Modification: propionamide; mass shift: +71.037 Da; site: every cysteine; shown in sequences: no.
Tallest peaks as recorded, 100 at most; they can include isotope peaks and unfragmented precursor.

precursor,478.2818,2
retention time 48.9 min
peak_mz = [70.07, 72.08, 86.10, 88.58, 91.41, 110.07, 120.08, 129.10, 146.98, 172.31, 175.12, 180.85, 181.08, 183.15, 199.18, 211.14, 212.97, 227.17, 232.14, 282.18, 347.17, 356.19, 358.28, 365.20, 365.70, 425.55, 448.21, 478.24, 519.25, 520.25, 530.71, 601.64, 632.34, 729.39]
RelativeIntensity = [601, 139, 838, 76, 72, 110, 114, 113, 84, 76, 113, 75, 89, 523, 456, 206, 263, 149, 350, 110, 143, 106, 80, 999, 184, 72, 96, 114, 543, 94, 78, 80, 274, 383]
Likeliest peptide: LLPLATN(+0.98)GR - 99%
Formula: C42H74N12O13 | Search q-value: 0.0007
Peak labels:
70.07	immonium P
86.10	immonium L/I
175.12	y1+
183.15	int LP-CO
199.18	a2+
211.14	int LP
227.17	b2+
232.14	y2+
282.18	int PLA
347.17	y3+
356.19	y7-H2O++
365.20	y7++
365.70	y7++ iso1
448.21	y4+
519.25	y5+
520.25	y5+ iso1
632.34	y6+
729.39	y7+

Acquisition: The sample was taken from Bos taurus. Sample conditions: strain: German Holstein; material: kidney cortex and medulla; medium: total mixed ration, 15% crude protein. The digest was prepared with trypsin. Measurements were performed with Q Exactive HF as the instrument.